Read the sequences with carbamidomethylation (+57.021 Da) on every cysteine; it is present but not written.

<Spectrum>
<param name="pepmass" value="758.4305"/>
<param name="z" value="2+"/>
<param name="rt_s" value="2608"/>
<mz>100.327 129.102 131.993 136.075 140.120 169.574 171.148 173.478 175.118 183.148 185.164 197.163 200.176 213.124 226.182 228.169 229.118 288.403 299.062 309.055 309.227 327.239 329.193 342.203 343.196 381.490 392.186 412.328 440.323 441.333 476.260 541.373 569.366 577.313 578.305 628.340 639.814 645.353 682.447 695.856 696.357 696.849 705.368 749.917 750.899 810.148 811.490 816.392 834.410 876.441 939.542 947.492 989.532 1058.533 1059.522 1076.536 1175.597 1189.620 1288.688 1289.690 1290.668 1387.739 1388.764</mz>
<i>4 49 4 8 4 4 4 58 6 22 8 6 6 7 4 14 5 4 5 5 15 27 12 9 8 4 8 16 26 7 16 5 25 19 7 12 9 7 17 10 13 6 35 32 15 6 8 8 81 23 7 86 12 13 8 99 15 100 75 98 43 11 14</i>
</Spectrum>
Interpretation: KVVLEIEQTFGPR
Assignment confidence: 99%
Modifications: none; Calculated monoisotopic mass: 1514.8457 Da; Mass error: +0.5 ppm; Explained intensity: 66%; Bond coverage: 10 of 12; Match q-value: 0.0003; Protein: Serpine1 like protein (oga1, B6K6P6); Organism: Schizosaccharomyces japonicus
Assignments:
175.118,y(1)
329.193,y(3)
476.260,y(4)
577.313,y(5)
705.368,y(6)
834.410,y(7)
947.492,y(8)
1076.536,y(9)
1189.620,y(10)
1288.688,y(11)
228.169,b(2)
327.239,b(3)
440.323,b(4)
569.366,b(5)
682.447,b(6)
811.490,b(7)
939.542,b(8)
816.392,y(7)-18
1058.533,y(9)-18
309.227,b(3)-18
200.176,a(2)
412.328,a(4)
541.373,a(5)
749.917,parent-17^2+
342.203,internal-VLE
1289.690,y(11) isotope

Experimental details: Species of origin: Schizosaccharomyces japonicus. Conditions of this sample: material: vegetative cells; genotype: Pab2-TurboID fusion; treatment: bait: Pab2-TurboID proximity labeling; extract: streptavidin enrichment of biotinylated proteins. The digestion used trypsin. Acquired on Orbitrap Fusion with HCD.